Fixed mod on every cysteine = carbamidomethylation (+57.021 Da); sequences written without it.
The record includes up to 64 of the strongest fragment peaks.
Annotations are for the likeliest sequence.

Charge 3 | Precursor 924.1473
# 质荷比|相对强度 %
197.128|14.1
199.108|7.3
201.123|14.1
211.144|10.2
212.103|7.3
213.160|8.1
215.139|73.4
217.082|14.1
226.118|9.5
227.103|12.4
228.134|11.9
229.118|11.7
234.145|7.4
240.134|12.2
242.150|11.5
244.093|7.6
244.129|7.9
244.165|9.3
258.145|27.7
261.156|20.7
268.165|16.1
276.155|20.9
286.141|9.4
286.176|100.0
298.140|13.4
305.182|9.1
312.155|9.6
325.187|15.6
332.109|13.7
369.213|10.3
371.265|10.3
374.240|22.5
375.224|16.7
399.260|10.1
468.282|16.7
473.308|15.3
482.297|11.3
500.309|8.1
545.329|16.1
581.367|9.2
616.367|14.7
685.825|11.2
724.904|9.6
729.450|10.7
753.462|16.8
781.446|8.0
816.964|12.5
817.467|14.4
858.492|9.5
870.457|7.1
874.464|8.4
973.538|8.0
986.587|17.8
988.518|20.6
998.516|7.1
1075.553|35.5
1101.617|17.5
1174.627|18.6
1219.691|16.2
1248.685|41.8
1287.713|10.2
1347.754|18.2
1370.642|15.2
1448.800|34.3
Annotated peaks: b(2) = 217.082, internal ADG = 244.093, y(2)-17 = 244.129, y(2) = 261.156, internal DGI = 286.141, internal DPV = 312.155, b(3) = 332.109, y(3) = 374.240, y(4) = 473.308, b(13)^2 = 685.825, b(8) = 870.457, y(9) = 988.518, b(9) = 998.516, y(10) = 1075.553, y(11) = 1174.627, y(12) = 1287.713, b(13) = 1370.642
Peptide matches:
1. SEDPVKTIQEADGILVSGGNTWVLNK, confident
Calculated monoisotopic mass: 2769.4185 Da | Mass error: +0.6 ppm | Share of listed intensity explained: 24% | Measured neutral mass: 2769.420 Da
Probable co-eluting peptide: TLAITVFDKELAGLVEK [z=2] - b(2) = 215.139, y(2) = 276.155, b(3) = 286.176, y(3) = 375.224, b(4) = 399.260, b(5) = 500.309, y(5) = 545.329, y(6) = 616.367, y(7) = 729.450, y(8) = 858.492, y(9) = 986.587, y(10) = 1101.617, y(11) = 1248.685, y(12) = 1347.754, y(13) = 1448.800

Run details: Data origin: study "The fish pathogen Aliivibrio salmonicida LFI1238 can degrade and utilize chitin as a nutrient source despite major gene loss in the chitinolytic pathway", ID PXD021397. The sample material stems from Aliivibrio salmonicida LFI1238. Sample conditions: strain: LFI1238; medium: minimal medium with 1% beta-chitin as sole carbon source; time: mid-exponential phase. The proteins were cleaved with trypsin. The peptide ions were fragmented by HCD; the mass spectrometer was Q Exactive.